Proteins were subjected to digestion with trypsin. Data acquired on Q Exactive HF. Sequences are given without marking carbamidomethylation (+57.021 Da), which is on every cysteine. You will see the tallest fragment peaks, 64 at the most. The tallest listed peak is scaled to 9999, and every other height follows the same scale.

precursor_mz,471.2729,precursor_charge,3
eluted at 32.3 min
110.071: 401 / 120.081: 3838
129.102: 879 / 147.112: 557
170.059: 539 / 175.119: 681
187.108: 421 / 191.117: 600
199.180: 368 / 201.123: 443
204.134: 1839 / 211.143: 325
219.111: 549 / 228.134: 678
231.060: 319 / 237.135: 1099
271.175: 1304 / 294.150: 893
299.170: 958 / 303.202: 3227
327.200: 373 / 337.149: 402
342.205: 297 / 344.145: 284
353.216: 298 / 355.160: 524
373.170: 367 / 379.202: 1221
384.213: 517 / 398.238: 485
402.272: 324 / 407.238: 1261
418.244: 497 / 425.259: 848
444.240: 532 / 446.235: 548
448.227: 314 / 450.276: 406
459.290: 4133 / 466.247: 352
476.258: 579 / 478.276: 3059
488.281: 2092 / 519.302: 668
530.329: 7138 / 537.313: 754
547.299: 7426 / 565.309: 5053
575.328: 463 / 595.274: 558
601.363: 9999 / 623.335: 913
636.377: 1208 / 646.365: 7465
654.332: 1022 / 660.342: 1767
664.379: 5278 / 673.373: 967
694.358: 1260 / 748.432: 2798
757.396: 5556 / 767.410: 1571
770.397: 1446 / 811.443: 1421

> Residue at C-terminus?
K (lysine).

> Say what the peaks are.
110.071 (imm H), 120.081 (imm F), 129.102 (y1-H2O+), 147.112 (y1+), 187.108 (y2-NH3+), 191.117 (FA-CO internal), 204.134 (y2+), 219.111 (FA internal), 228.134 (AGV internal), 237.135 (b2+), 299.170 (AAGV internal), 303.202 (y3+), 327.200 (AGVV internal), 402.272 (y4+), 407.238 (b4+), 459.290 (y5+), 478.276 (b5+), 530.329 (y6+), 537.313 (a6+), 547.299 (b6-H2O+), 565.309 (b6+), 601.363 (y7+), 636.377 (a7+), 646.365 (b7-H2O+), 664.379 (b7+), 748.432 (y8+), 811.443 (b8+)

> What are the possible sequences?
1) VHGLASVFAAGVVGK [99%]

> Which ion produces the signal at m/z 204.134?
The ion at m/z 204.134 is y2+, corresponding to the last 2 residues (GK), charge 1+.

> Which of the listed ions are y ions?
y1, y2, y3, y4, y5, y6, y7 and y8.

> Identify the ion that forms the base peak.
m/z 601.363 is due to y7+, that is, the last 7 residues (AAGVVGK), charge 1+.

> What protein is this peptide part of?
Glycine cleavage system P-protein N-terminal domain-containing protein (PPAR00522_LOCUS19934, A0A7S0VS26, Polytomella parva), residues 459 to 473.